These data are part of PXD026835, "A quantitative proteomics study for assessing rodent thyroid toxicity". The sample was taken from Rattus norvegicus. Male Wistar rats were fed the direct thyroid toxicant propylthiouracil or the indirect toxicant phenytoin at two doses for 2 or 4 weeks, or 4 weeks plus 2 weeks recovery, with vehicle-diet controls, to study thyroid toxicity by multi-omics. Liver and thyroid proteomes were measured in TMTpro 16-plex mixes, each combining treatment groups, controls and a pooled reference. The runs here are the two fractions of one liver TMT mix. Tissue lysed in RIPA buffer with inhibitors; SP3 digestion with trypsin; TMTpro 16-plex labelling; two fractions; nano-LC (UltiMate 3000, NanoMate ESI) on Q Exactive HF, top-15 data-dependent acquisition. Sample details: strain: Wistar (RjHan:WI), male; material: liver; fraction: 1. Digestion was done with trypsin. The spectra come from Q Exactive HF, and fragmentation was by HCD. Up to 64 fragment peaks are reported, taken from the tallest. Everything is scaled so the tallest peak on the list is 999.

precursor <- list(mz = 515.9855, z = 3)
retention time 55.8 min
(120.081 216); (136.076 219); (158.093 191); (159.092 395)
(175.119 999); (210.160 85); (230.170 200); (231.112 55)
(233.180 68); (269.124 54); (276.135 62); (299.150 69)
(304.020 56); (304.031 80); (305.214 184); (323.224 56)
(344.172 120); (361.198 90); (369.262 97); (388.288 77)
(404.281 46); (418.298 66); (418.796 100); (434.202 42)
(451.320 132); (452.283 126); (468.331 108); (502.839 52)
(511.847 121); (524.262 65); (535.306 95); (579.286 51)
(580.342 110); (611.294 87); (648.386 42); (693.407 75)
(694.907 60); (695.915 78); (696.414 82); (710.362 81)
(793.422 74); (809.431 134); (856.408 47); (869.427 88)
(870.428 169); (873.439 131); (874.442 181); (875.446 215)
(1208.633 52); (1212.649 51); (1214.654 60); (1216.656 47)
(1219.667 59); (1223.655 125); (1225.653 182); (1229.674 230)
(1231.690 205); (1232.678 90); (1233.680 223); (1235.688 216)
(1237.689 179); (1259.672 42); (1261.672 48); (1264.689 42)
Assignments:
175.12 → y(1)
361.20 → y(2)
524.26 → y(3)
611.29 → y(4)
710.36 → y(5)
809.43 → y(6)
369.26 → b(1)++
418.80 → b(2)++
468.33 → b(3)++
511.85 → b(4)++
158.09 → y(1)-NH3
344.17 → y(2)-NH3
502.84 → b(4)-H2O++
136.08 → immonium Y
159.09 → immonium W
305.21 → intact tag
Putative peptide: (+304.21)-K(+304.21)VVSYWR
Probability correct: 99%
Modified residues: a TMTpro tag on the N-terminus and a TMTpro tag on K1; Elemental formula: C61[13C]14H118N14[15N]4O16; Calculated mass: 1544.9324 Da; Error: +1.4 ppm; Intensity explained: 39%; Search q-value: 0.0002; Neutral mass: 1544.935 Da; Stretches of unproven order: none